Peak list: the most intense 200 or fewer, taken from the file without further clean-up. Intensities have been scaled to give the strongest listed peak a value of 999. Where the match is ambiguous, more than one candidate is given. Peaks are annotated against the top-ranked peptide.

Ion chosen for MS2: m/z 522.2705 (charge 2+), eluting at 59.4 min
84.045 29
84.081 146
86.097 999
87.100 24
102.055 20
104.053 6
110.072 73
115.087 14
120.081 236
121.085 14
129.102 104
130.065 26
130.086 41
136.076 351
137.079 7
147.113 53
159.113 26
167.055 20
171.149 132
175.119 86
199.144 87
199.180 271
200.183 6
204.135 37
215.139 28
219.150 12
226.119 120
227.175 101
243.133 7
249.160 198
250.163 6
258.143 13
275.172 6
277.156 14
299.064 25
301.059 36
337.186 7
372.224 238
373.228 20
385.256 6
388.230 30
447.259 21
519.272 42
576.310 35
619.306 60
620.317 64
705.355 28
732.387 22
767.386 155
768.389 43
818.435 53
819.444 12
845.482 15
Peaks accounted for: 86.097 is immonium L/I; 87.100 is immonium L/I isotope; 104.053 is immonium M; 120.081 is immonium F; 121.085 is immonium F isotope; 136.076 is immonium Y; 137.079 is immonium Y isotope; 175.119 is y1; 249.160 is a2; 250.163 is a2 isotope; 277.156 is b2; 388.230 is y4; 519.272 is y5; 620.317 is y6; 767.386 is y7; 768.389 is y7 isotope
Peptide call: YIFTMGVGR (prob. 99%)
Modifications: none
Theoretical neutral mass: 1042.5270 Da
Precursor mass error: -0.5 ppm
Bond coverage: 5 of 8
Observed mass: 1042.526 Da
Order taken from the database: Y1-I2, G6-G8

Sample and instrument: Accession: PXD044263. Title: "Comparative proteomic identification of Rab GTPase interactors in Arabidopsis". Sample source (organism): Arabidopsis thaliana. The sample: strain: Col-0; material: roots; treatment: naphthyl acetic acid; dose: 5 µM; time: 3 days after treatment (17 days growth); medium: 0.3x Murashige and Skoog, 1% sucrose, liquid; extract: anti-GFP co-immunoprecipitation of crosslinked microsomes. Protease for the digest: trypsin. The peptides were measured on Q Exactive.